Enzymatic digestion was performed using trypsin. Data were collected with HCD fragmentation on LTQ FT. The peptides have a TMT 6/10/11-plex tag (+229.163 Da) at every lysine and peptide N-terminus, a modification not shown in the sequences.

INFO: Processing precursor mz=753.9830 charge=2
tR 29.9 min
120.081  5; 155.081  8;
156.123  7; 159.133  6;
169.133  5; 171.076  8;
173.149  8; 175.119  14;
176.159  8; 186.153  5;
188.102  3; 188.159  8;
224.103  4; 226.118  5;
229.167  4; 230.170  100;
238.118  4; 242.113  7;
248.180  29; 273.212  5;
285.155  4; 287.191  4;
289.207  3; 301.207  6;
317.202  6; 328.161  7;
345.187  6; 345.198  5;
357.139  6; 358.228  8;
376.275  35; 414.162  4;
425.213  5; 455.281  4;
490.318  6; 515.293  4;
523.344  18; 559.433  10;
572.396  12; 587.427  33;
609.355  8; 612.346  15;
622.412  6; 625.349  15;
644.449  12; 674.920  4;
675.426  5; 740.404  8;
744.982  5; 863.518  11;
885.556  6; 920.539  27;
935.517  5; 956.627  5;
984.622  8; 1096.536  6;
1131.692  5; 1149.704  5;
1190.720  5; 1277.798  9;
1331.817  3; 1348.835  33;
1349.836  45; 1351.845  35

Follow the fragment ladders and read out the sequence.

Charge 2+ and m/z 753.9830 put the neutral mass of the precursor at 1505.951 Da.

y ladder (C-terminus first), start = water + proton (19.018):
y1 376.275: +357.257 = K(+229.16)
y2 523.344: +147.069 = F
y3 622.412: +99.068 = V
y? 863.518: +241.106 = a stretch of undetermined residues
y? 920.539: +57.021 = G
Mass difference, last y ion to MH+: 586.42 = K(+229.16) with the terminal +229.16

Beginning at a proton (1.007), read the b ions from the N-terminus:
b1 587.427: +586.420 = K(+229.16) with the terminal +229.16
b2 644.449: +57.022 = G
b? 885.556: +241.107 = a stretch of undetermined residues
b? 984.622: +99.066 = V
b? 1131.692: +147.070 = F
Taking water and the last b ion from MH+ leaves 357.26 = K(+229.16)

That gives KG<gap 241.107>VFK; these steps do not settle the rest.

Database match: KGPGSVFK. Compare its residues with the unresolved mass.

- PGS: calculated 241.106, observed 241.107
Whole peptide: calculated 1505.954 Da, measured 1505.951.

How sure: firm, 98%
Explained peaks: 230.170 (intact tag); 376.275 (y1); 587.427 (b1); 920.539 (y7); 523.344 (y2); 644.449 (b2); 863.518 (y6); 559.433 (a1); 984.622 (b6); 242.113 (internal-PGS); 885.556 (b5); 622.412 (y3); 744.982 (precursor-H2O^2); 1131.692 (b7); 956.627 (a6); 120.081 (F immonium); 224.103 (internal-PGS-H2O)